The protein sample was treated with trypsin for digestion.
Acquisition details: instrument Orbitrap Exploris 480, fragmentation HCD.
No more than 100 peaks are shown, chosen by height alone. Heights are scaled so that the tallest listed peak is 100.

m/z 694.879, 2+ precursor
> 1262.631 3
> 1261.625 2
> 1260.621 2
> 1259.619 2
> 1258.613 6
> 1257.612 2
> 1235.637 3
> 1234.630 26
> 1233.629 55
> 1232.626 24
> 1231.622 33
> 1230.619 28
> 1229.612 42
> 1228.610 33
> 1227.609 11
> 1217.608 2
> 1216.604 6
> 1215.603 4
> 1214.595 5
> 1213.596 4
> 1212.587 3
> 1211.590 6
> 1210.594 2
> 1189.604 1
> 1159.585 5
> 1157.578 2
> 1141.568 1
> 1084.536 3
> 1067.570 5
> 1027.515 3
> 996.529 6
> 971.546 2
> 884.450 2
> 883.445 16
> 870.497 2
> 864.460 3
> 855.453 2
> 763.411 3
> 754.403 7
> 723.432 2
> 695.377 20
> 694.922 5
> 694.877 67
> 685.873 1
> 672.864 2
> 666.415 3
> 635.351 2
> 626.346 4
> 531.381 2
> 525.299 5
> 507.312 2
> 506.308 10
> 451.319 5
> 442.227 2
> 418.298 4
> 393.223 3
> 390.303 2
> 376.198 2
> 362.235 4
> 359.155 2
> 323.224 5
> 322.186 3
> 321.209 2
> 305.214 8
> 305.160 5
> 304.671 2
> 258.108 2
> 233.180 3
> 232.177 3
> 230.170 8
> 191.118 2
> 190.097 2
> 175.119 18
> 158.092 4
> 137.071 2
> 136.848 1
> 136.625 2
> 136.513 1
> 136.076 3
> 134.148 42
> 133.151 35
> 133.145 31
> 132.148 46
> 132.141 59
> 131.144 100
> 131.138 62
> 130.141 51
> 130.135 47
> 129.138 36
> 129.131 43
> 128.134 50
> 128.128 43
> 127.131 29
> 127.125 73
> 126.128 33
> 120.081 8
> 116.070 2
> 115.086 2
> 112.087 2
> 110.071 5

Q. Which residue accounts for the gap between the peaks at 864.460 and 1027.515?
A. Gap: 163.055 | Match: tyrosine (Y) | Residue mass: 163.063

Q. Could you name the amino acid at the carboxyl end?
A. Arginine [R].

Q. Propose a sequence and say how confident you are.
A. [TMTpro]-GYTQQ[Deamidated]LAFR (confidence 99%)

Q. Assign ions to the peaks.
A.
112.087  immonium R-NH3
120.081  immonium F
126.128  reporter ion
127.125  reporter ion
127.131  reporter ion
128.128  reporter ion
128.134  reporter ion
129.131  reporter ion
129.138  reporter ion
130.135  reporter ion
130.141  reporter ion
131.138  reporter ion
131.144  reporter ion
132.141  reporter ion
132.148  reporter ion
133.145  reporter ion
133.151  reporter ion
134.148  reporter ion
136.076  immonium Y
158.092  y1-NH3+
175.119  y1+
305.160  y2-NH3+
305.214  tag ion
322.186  y2+
359.155  internal TQQ[Deamidated]
362.235  b1+
376.198  y3-NH3+
393.223  y3+
442.227  internal QQ[Deamidated]LA
506.308  y4+
507.312  y4+ iso1
525.299  b2+
626.346  b3+
635.351  y5+
685.873  parent-H2O++
694.877  parent++
695.377  parent++ iso1
754.403  b4+
763.411  y6+
855.453  a5+
864.460  y7+
883.445  b5+
884.450  b5+ iso1
996.529  b6+
1027.515  y8+
1067.570  b7+

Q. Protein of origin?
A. Complement C3 (C3, P01024), residues 1052 to 1060; number of other genes with the same peptide: 1.

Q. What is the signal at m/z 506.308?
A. m/z 506.308: y4+, the last 4 residues (LAFR), charge 1+.

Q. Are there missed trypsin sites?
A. The peptide contains none.

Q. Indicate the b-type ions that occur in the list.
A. b1, b2, b3, b4, b5, b6 and b7.